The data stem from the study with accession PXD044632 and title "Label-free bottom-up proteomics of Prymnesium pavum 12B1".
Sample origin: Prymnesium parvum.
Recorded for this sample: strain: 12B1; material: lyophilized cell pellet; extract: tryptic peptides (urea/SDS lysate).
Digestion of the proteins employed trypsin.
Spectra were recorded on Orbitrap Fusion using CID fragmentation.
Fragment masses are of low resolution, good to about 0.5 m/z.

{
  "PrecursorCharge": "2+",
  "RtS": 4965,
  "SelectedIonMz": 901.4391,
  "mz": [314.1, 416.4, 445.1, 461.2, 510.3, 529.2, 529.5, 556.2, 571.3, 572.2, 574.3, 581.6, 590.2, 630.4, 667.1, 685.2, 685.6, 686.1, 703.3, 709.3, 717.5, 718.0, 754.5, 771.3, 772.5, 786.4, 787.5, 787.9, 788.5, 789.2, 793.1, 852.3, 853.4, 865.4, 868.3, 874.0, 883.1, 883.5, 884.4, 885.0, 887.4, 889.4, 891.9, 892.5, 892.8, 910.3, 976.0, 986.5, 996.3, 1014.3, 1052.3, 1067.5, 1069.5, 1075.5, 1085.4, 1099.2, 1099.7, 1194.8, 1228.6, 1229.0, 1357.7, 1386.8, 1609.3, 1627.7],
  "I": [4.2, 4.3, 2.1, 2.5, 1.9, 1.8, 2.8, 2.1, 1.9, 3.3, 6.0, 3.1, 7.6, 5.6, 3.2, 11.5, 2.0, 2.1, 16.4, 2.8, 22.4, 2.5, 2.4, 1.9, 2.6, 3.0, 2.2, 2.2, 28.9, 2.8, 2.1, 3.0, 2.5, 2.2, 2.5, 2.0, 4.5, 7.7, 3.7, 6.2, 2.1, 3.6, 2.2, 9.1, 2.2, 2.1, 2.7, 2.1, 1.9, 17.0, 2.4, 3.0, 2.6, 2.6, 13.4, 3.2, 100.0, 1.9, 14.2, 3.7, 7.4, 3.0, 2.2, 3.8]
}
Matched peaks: 416.4 [y3], 630.4 [y5], 717.5 [y6], 788.5 [y7], 1099.7 [y10], 1228.6 [y11], 1357.7 [y12], 445.1 [b4], 574.3 [b5], 703.3 [b6], 1014.3 [b9], 1085.4 [b10], 1386.8 [b13], 1627.7 [b15], 556.2 [b5-H2O], 685.2 [b6-H2O], 1067.5 [b10-H2O], 772.5 [a7], 986.5 [a9], 892.5 [parent-H2O(2+)]
Top candidate: IDSEEEPDVASTLQIR
Reliability: high, 99%
Chemical formula: C75H124N20O31
Calculated monoisotopic mass: 1800.8741 Da
Bonds covered: 8 of 15
Protein match: Thioredoxin domain-containing protein (AB1Y20_002209, A0AB34JAL6)
Neutral mass: 1800.864 Da
Residues the ladder does not order: I1-E4, P7-V9, T12-L13, Q14-I15